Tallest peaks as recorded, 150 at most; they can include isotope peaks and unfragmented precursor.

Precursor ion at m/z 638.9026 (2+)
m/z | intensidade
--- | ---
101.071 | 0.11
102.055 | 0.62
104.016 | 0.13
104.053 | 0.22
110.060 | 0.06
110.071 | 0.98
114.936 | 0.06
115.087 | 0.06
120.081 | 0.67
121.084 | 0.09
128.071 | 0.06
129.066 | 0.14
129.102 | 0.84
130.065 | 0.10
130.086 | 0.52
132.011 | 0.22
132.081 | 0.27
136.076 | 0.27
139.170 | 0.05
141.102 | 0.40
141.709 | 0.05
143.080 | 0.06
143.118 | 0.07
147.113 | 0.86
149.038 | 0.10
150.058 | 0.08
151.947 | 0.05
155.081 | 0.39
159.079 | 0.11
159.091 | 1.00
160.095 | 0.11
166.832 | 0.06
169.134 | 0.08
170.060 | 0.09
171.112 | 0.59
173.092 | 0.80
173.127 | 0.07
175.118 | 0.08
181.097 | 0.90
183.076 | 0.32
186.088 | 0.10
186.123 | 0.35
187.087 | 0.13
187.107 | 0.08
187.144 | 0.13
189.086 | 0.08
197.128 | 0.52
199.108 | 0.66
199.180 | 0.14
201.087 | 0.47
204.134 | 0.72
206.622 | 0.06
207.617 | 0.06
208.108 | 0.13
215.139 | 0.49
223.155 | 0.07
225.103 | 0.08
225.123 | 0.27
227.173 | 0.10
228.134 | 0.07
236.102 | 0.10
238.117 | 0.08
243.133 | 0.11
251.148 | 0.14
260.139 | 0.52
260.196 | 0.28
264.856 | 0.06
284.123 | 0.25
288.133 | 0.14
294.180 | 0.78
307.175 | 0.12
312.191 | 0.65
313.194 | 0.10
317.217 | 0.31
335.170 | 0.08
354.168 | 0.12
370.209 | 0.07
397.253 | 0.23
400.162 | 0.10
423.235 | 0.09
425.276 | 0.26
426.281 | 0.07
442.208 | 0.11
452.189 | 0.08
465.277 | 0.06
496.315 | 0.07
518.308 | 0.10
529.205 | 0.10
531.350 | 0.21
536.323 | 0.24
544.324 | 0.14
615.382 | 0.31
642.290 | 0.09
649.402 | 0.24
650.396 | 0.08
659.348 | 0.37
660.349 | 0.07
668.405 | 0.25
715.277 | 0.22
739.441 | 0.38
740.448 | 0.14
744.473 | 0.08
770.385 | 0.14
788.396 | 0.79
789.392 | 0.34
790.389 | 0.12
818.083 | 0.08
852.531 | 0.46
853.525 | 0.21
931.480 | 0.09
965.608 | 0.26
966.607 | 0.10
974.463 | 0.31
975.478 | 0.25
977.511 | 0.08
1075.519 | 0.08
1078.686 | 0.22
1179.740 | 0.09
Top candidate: PTLLIAHTIIGK
How sure: confident
Molecular formula: C60H105N15O15; Calculated monoisotopic mass: 1275.7915 Da; Explained intensity: 39%; Bonds covered: 10 of 11; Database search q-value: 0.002; Neutral mass: 1275.791 Da; Order not fixed by the main ion series: T8-I9
Identified fragments: y1 (147.113), y2 (204.134), y3 (317.217), y5 (531.350), y6 (668.405), y7 (739.441), y8 (852.531), y9 (965.608), y11 (1179.740), b2 (199.108), b3 (312.191), b4 (425.276), y1-18 (129.102), y1-17 (130.086), y2-18 (186.123), y2-17 (187.107), y6-18 (650.396), b2-18 (181.097), b3-18 (294.180), a2 (171.112), internal IAHT (423.235), internal HTII (465.277), immonium H (110.071), b3 isotope (313.194), b4 isotope (426.281), y7 isotope (740.448), y8 isotope (853.525), y9 isotope (966.607)

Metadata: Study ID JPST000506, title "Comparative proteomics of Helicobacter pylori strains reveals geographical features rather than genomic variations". Experimental condition: organism: Helicobacter pylori. The protein sample was treated with trypsin for digestion.